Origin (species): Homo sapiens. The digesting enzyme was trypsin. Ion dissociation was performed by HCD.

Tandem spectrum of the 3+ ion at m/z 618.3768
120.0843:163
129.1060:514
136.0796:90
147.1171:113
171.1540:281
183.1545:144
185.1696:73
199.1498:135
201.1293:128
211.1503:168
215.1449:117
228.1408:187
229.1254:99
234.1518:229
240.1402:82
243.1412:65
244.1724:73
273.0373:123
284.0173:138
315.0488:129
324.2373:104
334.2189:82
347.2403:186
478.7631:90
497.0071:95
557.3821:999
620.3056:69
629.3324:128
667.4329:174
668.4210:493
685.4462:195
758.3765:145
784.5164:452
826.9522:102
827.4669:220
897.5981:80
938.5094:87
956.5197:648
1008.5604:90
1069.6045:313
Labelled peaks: b9 (1069.6045)
Putative IDs:
  AKKKELEEIVQPIISK, probability 60%
Precursor neutral mass: 1852.109 Da